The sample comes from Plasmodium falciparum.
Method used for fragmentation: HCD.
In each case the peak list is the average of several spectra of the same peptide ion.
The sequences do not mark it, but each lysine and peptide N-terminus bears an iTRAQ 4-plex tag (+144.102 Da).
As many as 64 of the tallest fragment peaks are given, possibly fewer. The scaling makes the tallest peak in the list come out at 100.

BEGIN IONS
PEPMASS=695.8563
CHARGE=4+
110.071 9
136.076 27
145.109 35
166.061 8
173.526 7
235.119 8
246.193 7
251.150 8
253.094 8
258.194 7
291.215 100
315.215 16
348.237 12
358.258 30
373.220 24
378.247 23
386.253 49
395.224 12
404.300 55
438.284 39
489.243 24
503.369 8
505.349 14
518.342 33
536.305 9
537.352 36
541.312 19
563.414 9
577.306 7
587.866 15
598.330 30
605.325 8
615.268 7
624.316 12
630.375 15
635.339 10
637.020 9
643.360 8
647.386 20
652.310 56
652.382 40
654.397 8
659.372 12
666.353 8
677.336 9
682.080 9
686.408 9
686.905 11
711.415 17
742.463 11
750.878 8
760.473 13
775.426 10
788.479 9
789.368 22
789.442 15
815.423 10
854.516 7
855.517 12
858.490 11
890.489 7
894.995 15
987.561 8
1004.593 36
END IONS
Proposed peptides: {"TNEYHIIHSNFYNLTHDVFK": "99%"}
Modified residues: only the fixed ones
Calculated mass: 2779.3962 Da
Annotated peaks:
110.071: imm H
136.076: imm Y
145.109: cleaved tag
291.215: y1
395.224: y5(2+)
438.284: y2
489.243: b3
537.352: y3
624.316: a4
652.310: b4
652.382: y4
677.336: b10(2+)
750.878: b11(2+)
789.368: b5
789.442: y5
890.489: y6